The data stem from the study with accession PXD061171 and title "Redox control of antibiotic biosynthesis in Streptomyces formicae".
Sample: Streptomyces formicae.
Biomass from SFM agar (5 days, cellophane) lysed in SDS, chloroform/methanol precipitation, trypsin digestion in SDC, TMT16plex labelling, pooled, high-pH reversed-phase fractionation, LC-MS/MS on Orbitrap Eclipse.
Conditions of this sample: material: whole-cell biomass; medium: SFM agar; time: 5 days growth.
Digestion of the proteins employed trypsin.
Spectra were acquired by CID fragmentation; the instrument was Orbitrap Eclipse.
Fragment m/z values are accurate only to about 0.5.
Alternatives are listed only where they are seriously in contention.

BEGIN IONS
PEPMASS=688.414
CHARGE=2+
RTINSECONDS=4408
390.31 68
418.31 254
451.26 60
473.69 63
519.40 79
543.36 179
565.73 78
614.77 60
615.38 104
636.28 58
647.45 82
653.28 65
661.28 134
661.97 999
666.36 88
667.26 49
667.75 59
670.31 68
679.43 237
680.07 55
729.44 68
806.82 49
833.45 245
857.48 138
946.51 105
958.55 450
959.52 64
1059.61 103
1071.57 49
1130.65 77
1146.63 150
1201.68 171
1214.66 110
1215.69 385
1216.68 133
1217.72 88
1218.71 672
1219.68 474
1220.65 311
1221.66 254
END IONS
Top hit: [+304.2071]-LTGAGELLAAR (0.99)
Formula: C54[13C]7H107N15[15N]2O18
Monoisotopic mass: 1374.8156 Da
Cleavages seen: 8 of 10
From protein: HTH lysR-type domain-containing protein (KY5_0377, A0A291Q1L6)
Protein's organism: Streptomyces formicae
Measured neutral mass: 1374.813 Da
Order not shown by the fragments: G3-A4, G5-E6
Assigned peaks:
  543.36 y5
  729.44 y7
  857.48 y9
  958.55 y10
  418.31 b1
  519.40 b2
  647.45 b4
  833.45 b6
  946.51 b7
  1059.61 b8
  1130.65 b9
  1201.68 b10
  390.31 a1
  679.43 precursor-H2O²⁺
  959.52 y10+i